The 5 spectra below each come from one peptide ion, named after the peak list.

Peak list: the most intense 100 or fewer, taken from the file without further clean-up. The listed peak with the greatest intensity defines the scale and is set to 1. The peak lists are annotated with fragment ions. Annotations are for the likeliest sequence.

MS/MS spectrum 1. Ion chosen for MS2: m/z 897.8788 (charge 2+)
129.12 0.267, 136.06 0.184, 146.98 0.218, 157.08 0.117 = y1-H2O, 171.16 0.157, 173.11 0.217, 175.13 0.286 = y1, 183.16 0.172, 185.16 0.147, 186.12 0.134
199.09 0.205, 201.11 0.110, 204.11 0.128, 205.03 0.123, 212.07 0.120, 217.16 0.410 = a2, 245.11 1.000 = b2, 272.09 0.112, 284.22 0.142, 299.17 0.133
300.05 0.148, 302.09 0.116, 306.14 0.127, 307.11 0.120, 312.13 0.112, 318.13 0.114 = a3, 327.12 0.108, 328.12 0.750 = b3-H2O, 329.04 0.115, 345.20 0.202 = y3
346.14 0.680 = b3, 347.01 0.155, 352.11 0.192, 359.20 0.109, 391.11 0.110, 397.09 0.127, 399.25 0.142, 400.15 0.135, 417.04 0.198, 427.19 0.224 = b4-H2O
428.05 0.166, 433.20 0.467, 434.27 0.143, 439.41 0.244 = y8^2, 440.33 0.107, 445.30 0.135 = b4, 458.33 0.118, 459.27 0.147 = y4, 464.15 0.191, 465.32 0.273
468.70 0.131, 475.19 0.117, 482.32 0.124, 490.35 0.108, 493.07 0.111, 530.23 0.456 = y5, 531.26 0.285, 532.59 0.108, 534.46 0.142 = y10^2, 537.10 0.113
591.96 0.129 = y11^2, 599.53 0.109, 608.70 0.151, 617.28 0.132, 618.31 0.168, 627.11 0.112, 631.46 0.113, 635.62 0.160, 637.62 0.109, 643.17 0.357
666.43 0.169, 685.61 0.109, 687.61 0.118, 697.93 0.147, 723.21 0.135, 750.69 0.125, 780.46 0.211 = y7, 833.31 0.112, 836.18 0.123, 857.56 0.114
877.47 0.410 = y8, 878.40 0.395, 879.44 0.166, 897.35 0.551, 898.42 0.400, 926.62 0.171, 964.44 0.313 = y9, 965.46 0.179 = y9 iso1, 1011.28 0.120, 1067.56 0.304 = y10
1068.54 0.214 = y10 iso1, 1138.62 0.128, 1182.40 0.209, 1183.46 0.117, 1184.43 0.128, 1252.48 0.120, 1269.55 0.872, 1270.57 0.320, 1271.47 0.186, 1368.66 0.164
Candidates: {"DETVS(ph)DCSPHIANIGR picked at isotope +1": "85%", "DET(ph)VSDCSPHIANIGR picked at isotope +1": "15%"}
The doubt is over which residue is modified.
Cleavages seen: 12 of 15

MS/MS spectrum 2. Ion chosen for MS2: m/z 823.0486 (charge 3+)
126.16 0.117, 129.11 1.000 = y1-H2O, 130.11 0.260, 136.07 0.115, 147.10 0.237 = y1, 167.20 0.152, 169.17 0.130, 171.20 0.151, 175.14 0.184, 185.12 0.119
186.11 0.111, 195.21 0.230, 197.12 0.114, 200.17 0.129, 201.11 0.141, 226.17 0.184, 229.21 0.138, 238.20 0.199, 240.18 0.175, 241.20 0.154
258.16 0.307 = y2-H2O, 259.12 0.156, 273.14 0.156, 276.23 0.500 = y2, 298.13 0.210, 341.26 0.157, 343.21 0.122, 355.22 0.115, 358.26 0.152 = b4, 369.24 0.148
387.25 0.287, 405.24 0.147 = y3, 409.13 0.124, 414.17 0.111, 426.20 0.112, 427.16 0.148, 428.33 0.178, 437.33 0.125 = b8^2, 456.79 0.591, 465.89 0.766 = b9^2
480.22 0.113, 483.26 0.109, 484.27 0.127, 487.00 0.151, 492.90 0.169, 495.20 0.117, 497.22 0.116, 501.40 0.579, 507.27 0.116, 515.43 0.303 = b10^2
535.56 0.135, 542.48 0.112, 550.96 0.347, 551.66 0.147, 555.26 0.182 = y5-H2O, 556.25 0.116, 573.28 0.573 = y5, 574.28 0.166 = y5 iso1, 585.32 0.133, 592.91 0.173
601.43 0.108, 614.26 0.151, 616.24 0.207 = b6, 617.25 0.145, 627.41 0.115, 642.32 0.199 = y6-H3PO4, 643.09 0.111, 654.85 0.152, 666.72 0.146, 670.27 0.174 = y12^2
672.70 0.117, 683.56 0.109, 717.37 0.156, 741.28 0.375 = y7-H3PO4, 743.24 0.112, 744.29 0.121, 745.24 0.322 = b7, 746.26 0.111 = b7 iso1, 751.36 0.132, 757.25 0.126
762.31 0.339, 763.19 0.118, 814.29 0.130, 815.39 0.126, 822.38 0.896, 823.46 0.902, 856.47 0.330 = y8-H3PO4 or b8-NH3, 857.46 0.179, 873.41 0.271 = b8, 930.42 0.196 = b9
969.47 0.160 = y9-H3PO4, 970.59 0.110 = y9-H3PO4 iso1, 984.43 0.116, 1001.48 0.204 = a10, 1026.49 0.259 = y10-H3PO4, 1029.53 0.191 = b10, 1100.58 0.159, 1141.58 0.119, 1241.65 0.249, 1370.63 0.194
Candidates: {"GSGREEEKGVVTNGLDVS(ph)PAEEK": "99%"}
Cleavages seen: 11 of 22

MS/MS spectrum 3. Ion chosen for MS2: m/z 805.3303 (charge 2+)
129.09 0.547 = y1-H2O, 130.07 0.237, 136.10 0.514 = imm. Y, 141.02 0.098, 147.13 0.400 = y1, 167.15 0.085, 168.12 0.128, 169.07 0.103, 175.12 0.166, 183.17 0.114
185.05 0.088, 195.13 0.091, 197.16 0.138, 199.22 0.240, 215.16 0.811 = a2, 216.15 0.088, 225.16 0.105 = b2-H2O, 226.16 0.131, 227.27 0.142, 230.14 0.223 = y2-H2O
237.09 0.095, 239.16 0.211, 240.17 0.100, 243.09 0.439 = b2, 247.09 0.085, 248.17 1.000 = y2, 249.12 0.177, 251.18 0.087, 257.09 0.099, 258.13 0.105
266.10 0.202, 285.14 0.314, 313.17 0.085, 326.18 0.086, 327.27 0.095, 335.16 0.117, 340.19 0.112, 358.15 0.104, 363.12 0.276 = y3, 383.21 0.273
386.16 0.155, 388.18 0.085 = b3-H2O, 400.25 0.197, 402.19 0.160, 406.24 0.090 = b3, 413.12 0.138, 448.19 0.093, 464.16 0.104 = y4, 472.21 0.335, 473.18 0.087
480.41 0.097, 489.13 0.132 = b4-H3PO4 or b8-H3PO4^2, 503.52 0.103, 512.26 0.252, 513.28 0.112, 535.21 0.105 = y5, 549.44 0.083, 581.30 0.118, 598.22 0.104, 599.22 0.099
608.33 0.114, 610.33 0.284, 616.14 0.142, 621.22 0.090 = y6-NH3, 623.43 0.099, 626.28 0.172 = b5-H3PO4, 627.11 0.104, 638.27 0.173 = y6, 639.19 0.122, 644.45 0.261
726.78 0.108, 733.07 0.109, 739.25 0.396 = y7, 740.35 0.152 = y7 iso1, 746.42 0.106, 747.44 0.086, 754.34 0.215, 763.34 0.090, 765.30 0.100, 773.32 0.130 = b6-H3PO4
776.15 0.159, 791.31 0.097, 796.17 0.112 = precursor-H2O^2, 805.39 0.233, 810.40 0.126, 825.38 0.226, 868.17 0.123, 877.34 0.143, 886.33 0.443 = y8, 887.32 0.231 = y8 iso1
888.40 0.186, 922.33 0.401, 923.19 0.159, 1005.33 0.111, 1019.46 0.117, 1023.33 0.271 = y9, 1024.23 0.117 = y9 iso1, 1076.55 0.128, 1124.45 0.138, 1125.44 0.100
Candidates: {"EIYT(ph)HFTCATDTK": "99%"}
Cleavages seen: 11 of 12

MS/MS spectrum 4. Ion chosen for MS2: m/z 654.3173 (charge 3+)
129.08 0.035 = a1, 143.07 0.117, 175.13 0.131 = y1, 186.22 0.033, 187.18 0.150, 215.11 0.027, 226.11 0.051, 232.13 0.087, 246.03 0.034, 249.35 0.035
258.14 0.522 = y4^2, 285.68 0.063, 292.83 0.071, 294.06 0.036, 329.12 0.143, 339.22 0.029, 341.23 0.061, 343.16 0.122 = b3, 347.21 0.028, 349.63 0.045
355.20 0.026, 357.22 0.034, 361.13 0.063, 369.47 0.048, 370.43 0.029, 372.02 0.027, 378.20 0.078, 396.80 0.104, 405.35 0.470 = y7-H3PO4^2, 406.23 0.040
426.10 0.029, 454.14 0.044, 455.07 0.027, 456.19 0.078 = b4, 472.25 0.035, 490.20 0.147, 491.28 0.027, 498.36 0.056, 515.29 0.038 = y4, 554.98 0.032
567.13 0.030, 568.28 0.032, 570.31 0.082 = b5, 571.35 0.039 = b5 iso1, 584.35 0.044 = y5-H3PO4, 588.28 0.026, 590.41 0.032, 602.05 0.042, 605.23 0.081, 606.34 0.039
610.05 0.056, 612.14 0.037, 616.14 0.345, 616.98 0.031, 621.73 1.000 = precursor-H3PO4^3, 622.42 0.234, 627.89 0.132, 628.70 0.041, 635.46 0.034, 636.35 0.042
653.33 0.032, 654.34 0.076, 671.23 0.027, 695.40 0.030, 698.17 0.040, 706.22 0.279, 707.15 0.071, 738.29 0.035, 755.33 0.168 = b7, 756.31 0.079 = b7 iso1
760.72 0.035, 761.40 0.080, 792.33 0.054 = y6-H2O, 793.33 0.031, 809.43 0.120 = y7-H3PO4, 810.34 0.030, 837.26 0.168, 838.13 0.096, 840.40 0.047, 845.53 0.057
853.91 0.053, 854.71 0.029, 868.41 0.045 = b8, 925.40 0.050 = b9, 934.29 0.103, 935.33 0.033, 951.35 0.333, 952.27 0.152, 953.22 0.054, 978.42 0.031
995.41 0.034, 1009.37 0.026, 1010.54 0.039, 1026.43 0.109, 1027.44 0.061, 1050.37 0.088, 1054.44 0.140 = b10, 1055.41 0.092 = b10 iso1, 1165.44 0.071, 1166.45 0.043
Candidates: {"RADLNQGIGEPQS(ph)PSRR": "99%"}
Cleavages seen: 9 of 16

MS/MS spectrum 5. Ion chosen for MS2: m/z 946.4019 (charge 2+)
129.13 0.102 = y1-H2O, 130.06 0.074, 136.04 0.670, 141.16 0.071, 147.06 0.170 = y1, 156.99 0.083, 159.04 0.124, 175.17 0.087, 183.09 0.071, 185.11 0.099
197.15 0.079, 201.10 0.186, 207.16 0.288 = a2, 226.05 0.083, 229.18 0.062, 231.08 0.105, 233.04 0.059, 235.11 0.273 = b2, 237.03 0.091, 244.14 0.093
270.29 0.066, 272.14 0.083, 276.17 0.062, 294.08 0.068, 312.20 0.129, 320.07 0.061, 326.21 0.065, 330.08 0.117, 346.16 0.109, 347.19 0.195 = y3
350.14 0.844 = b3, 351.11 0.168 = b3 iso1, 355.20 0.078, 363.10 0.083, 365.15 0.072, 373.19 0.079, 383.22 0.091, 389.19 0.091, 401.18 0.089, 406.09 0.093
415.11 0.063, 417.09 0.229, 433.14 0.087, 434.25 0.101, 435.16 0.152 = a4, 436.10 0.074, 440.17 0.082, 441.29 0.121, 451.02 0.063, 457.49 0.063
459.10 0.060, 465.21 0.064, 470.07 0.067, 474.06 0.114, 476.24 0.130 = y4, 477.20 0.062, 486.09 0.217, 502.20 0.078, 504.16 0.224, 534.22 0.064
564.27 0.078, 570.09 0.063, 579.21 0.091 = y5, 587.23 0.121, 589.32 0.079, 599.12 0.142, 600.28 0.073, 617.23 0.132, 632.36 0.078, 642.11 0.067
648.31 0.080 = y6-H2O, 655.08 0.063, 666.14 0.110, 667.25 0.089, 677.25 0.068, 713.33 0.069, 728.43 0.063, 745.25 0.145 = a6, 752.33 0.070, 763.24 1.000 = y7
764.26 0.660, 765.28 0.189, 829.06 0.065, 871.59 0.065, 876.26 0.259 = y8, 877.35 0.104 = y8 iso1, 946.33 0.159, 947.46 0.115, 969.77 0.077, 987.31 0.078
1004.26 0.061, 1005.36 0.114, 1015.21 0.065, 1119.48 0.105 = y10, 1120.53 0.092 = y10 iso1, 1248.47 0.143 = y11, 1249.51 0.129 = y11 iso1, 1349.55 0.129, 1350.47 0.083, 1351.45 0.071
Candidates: {"YADLT(ph)EDQLPSCESLK": "99%"}
Cleavages seen: 10 of 15

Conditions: Material from Mus musculus was analysed. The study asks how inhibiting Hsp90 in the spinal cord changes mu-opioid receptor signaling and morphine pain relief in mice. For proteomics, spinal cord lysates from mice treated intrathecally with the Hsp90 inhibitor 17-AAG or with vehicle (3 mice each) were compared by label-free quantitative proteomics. Spinal cord lysates (100 µg) separated by 10% SDS-PAGE, Coomassie stained, each lane cut into six slices, in-gel trypsin digestion, C18 desalting; LC-MS/MS on Orbitrap Fusion Lumos. Instrument | Orbitrap Fusion Lumos. The fragment scans are low resolution (about ±0.5 m/z).